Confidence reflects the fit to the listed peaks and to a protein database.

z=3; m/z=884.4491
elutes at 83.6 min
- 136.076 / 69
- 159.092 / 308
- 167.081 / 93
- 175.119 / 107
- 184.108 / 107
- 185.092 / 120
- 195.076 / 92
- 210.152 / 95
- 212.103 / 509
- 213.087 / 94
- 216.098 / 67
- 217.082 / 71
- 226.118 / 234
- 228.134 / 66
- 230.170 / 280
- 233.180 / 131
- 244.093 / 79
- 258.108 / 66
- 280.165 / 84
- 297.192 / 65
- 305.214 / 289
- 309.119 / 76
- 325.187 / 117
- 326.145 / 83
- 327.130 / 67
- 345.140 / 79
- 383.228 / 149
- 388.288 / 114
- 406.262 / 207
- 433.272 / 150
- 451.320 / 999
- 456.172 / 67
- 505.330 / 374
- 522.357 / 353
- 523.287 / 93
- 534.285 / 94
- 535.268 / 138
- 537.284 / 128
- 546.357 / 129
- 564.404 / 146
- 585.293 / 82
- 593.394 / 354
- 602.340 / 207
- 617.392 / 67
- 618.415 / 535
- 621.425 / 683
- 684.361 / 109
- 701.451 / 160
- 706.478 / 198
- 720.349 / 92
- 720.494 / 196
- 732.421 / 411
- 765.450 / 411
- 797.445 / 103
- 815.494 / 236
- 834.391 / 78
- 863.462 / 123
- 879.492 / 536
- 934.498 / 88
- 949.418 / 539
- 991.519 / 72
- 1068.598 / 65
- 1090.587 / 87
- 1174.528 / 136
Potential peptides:
1) [+304.2071]-QIADMAGC[+57.0215]ETTTSAIIVHC[+57.0215]LR	0.90
Molecular formula: C104[13C]7H188N30[15N]2O36S3
Matched intensity: 15%
Cleavages seen: 12 of 20
Protein match: Liver carboxylesterase 1F (Ces1f, Q64573)
Measured neutral mass: 2650.325 Da
Matched peaks:
175.119  y1
585.293  y4
684.361  y5
797.445  y6
1068.598  y9
433.272  b1
546.357  b2
617.392  b3
732.421  b4
863.462  b5
934.498  b6
991.519  b7
305.214  tag ion

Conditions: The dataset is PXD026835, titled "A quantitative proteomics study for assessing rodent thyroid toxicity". The origin of the sample is Rattus norvegicus. Sample details: strain: Wistar (RjHan:WI), male; material: liver; fraction: 2. Cleavage enzyme: trypsin. Data were collected with HCD fragmentation on Q Exactive HF.